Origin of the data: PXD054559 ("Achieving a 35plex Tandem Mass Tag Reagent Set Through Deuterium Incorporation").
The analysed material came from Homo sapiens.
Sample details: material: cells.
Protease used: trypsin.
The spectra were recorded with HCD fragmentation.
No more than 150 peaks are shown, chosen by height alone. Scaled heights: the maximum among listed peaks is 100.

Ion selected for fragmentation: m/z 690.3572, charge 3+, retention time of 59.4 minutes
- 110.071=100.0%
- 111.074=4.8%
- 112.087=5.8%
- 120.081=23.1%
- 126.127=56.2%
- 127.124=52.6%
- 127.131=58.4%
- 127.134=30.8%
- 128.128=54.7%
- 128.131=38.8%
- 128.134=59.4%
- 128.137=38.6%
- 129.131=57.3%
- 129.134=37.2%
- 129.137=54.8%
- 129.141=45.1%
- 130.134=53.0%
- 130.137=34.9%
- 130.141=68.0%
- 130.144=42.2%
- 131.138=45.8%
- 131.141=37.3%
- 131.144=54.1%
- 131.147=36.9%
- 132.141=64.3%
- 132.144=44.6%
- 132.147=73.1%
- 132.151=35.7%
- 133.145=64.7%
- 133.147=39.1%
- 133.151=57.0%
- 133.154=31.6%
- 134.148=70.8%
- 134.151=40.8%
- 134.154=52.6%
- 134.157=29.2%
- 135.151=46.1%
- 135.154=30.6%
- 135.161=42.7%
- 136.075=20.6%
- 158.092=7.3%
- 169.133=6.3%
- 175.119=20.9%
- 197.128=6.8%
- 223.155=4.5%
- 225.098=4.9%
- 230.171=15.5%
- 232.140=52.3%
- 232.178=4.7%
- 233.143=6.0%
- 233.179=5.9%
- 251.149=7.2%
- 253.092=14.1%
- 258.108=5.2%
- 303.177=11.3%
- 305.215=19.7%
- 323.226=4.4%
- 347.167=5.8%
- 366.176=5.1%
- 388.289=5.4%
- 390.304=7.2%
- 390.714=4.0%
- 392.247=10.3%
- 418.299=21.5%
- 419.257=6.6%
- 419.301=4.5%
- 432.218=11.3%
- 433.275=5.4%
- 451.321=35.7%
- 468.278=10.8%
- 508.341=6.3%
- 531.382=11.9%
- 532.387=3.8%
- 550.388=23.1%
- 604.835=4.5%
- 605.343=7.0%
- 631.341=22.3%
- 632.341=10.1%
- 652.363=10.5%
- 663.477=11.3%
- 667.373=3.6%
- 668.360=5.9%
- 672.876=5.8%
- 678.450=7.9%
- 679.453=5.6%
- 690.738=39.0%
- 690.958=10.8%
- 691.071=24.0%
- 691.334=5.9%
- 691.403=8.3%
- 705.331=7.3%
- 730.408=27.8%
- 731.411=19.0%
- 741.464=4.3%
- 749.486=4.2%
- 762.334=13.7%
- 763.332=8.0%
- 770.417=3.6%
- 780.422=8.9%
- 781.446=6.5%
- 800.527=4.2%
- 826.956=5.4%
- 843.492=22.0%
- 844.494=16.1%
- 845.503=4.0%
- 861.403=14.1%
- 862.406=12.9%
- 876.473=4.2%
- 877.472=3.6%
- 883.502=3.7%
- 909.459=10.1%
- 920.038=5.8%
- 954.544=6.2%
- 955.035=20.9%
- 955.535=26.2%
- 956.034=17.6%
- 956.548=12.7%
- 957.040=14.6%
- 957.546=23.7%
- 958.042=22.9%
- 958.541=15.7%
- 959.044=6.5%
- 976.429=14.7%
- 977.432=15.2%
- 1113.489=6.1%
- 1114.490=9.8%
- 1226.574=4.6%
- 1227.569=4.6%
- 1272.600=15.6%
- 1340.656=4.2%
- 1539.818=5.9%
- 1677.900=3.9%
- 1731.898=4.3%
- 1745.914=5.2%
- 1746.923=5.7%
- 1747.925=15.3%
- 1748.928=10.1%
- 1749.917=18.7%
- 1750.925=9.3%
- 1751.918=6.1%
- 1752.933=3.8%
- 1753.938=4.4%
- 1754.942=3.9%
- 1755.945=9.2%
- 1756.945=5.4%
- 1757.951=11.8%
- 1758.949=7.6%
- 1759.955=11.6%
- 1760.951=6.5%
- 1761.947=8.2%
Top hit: (tmtpro)-YYVLLHDVSAGDEQR
Match probability: 0.99
Elemental formula: C86[13C]7H142N22[15N]2O29 | Theoretical neutral mass: 2068.0550 Da | Precursor mass error: -2.5 ppm | Bond coverage: 11 of 14 | Organism: Homo sapiens
Identified fragments:
110.07 immonium H
132.15 reporter ion
134.15 reporter ion
130.14 reporter ion
133.15 reporter ion
132.14 reporter ion
128.13 reporter ion
127.13 reporter ion
129.13 reporter ion
133.15 reporter ion
126.13 reporter ion
129.14 reporter ion
128.13 reporter ion
131.14 reporter ion
130.13 reporter ion
134.15 reporter ion
127.12 reporter ion
135.15 reporter ion
131.14 reporter ion
129.14 reporter ion
132.14 reporter ion
135.16 reporter ion
130.14 reporter ion
134.15 reporter ion
133.15 reporter ion
128.13 reporter ion
128.14 reporter ion
131.14 reporter ion
129.13 reporter ion
131.15 reporter ion
132.15 reporter ion
130.14 reporter ion
133.15 reporter ion
127.13 reporter ion
135.15 reporter ion
134.16 reporter ion
730.41 b3+
631.34 b2+
843.49 b4+
175.12 y1+
136.08 immonium Y
305.22 whole tag
731.41 b3+ isotope
844.49 b4+ isotope
977.43 y9+ isotope
976.43 y9+
861.40 y8+
762.33 y7+
862.41 y8+ isotope
303.18 y2+
432.22 y3+
468.28 b1+
632.34 b2+ isotope
763.33 y7+ isotope
158.09 y1-NH3+
1113.49 y10+
112.09 immonium R-NH3
366.18 LHD internal
111.07 immonium H isotope
1227.57 y11+ isotope
1226.57 y11+
604.84 b7++
845.50 b4+ 2nd isotope